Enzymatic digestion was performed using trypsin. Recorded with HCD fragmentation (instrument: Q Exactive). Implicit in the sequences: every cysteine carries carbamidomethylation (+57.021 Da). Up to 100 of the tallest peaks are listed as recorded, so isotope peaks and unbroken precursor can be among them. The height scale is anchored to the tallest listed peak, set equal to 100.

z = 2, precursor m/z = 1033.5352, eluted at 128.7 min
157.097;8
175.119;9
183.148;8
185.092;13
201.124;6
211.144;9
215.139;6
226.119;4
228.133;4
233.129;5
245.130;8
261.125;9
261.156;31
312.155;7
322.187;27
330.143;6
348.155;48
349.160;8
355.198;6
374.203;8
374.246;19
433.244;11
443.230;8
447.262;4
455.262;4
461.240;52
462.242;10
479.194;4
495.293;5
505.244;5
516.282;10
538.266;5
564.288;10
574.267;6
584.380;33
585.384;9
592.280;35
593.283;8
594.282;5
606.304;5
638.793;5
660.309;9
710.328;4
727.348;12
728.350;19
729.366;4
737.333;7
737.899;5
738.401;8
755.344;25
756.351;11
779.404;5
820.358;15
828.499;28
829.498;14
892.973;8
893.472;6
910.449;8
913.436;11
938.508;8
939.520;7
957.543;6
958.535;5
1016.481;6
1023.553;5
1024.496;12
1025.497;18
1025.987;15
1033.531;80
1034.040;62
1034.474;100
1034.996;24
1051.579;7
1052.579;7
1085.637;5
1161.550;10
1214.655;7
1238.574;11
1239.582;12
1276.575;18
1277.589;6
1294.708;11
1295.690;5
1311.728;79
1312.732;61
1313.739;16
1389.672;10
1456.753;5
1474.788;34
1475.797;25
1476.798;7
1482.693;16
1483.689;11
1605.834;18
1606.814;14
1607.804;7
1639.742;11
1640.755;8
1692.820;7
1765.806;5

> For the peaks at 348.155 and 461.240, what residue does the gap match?
gap=113.085; residue=leucine or isoleucine (L/I); residue mass=113.084

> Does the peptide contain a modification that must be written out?
No modifications to list.

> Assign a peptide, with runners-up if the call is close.
* SPYLMYPEKEPFPILNK (near certain, 99%)

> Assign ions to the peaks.
261.156 y2+; 584.380 y5+; 828.499 y7+; 957.543 y8+; 1085.637 y9+; 1311.728 y11+; 1474.788 y12+; 737.899 y12++; 1605.834 y13+; 185.092 b2+; 348.155 b3+; 461.240 b4+; 592.280 b5+; 755.344 b6+; 1238.574 b10+; 1482.693 b12+; 1692.820 b14+; 1294.708 y11-NH3+; 330.143 b3-H2O+; 443.230 b4-H2O+; 574.267 b5-H2O+; 737.333 b6-H2O+; 157.097 a2+; 433.244 a4+; 564.288 a5+; 727.348 a6+; 1033.531 prec++; 183.148 int PI-CO; 211.144 int PI; 228.133 int LN; 233.129 int PY-CO; 245.130 int LM; 261.125 int PY; 355.198 int PEK; 455.262 int PFPI; 505.244 int PYLM; 349.160 b3+ isotope; 462.242 b4+ isotope; 585.384 y5+ isotope; 593.283 b5+ isotope; 594.282 b5+ 2nd isotope; 738.401 y12++ isotope; 756.351 b6+ isotope; 829.498 y7+ isotope; 1034.040 prec++ isotope; 1239.582 b10+ isotope; 1312.732 y11+ isotope; 1313.739 y11+ 2nd isotope; 1475.797 y12+ isotope; 1476.798 y12+ 2nd isotope; 1483.689 b12+ isotope

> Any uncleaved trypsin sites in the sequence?
The count is 1, after K9.

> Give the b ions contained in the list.
b2, b3, b4, b5, b6, b10, b12 and b14.

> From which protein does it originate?
Heterodisulfide reductase subunit B (aq_392, O66713), residues 7 to 23.